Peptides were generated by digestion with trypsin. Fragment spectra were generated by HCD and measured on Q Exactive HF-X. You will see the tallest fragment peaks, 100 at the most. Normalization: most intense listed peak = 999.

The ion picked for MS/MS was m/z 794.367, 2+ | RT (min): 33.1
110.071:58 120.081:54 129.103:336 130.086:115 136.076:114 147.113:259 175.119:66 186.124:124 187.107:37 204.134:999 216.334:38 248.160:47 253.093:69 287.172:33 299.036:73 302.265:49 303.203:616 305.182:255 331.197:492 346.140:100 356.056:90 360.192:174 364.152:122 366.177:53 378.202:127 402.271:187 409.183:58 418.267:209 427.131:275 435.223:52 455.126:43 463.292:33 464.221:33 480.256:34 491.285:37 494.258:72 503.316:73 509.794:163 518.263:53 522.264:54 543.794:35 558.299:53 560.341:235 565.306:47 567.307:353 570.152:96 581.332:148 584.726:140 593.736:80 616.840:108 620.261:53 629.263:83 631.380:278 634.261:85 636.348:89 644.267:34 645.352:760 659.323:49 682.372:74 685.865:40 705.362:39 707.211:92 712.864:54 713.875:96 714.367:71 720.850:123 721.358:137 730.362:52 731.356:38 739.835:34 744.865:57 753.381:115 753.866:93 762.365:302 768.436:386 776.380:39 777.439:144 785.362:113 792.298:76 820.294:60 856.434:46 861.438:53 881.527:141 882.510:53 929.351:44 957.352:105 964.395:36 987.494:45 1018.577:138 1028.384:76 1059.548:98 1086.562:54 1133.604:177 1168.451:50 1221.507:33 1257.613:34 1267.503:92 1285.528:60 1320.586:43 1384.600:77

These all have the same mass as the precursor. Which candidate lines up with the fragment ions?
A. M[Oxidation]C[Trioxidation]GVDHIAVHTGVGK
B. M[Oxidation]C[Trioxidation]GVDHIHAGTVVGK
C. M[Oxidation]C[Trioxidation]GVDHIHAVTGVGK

M[Oxidation]C[Trioxidation]GVDHIHAGTVVGK, labeled B.

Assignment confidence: probable, 90%
Identified fragments: {"y(2)": 204.134, "y(13)²⁺": 645.352, "y(3)": 303.203, "y(8)": 768.436, "y(11)²⁺": 567.307, "y(1)-H2O": 129.103, "precursor-CH4SO²⁺": 762.365, "y(7)": 631.380, "a(4)": 427.131, "y(1)": 147.113, "y(6)": 560.341, "y(4)": 402.271, "y(11)": 1133.604, "y(10)²⁺": 509.794, "y(9)": 881.527, "b(11)-H2O²⁺": 584.726, "y(10)": 1018.577, "y(14)²⁺ M+1": 721.358, "y(2)-H2O": 186.124, "y(14)²⁺": 720.850, "y(1)-NH3": 130.086, "precursor-H2O²⁺": 785.362, "y(12)²⁺": 616.840, "b(8)": 957.352, "b(5)": 570.152, "b(6)": 707.211, "b(3)": 356.056, "y(13)-H2O²⁺": 636.348, "b(12)-H2O²⁺": 634.261, "b(11)²⁺": 593.736, "b(13)": 1384.600, "b(9)": 1028.384, "a(7)": 792.298, "y(5)": 503.316, "b(2)": 299.036, "int(DH)": 253.093, "b(7)": 820.294, "b(12)": 1285.528, "imm H": 110.071, "int(GVDH)": 409.183, "y(11)-H2O²⁺": 558.299, "int(DHI)": 366.177, "b(11)-H2O": 1168.451, "b(4)": 455.126, "y(2)-NH3": 187.107, "b(9)-CH4SO": 964.395}